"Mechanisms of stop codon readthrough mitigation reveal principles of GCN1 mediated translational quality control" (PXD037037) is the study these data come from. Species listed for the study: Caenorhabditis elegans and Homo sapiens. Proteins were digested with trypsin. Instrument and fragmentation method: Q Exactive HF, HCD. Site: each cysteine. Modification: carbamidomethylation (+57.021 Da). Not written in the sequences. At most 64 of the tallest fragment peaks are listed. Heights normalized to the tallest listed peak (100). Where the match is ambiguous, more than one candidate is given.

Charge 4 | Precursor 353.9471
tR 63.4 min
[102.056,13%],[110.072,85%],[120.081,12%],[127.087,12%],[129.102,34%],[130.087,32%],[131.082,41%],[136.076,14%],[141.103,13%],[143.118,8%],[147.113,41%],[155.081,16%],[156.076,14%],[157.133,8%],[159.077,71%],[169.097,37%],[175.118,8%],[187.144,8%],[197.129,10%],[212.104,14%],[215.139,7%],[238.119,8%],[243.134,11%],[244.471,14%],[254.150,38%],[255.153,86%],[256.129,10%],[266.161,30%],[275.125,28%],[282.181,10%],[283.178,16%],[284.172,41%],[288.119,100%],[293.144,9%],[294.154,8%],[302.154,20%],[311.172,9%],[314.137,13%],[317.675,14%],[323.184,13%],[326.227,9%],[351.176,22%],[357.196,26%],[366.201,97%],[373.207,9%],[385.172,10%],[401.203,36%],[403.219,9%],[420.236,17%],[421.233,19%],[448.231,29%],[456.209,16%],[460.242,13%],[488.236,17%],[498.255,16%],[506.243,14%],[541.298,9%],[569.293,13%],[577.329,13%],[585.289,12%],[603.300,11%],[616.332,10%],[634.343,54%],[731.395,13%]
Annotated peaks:
102.056 imm(E)
110.072 imm(H)
127.087 internal-PG-CO
129.102 y1-H2O
130.087 y1-NH3
131.082 a2
141.103 internal-PA-CO
147.113 y1
155.081 internal-PG
159.077 b2
169.097 internal-PA
212.104 internal-PGG
215.139 internal-EL-CO
243.134 internal-EL
244.471 y7+++
266.161 y2-H2O
275.125 internal-HH
282.181 internal-LPA
284.172 y2
288.119 b3
294.154 internal-GVH
311.172 internal-PGGV
317.675 y6++
351.176 internal-GGVH
366.201 y7++
373.207 a4
401.203 b4
403.219 y3-H2O
421.233 y3
448.231 internal-PGGVH
498.255 b5
541.298 a6
569.293 b6
585.289 internal-PGGVHH
634.343 y6
731.395 y7
ID: SAELPALPGGVHHK
Confidence: 0.99
Calculated monoisotopic mass: 1411.7572 Da; Precursor mass error: +1.5 ppm; Protein match: NADH dehydrogenase [ubiquinone] 1 alpha subcomplex subunit 7 (ndua-7, O02267); Order not shown by the fragments: S1-A2, G9-V11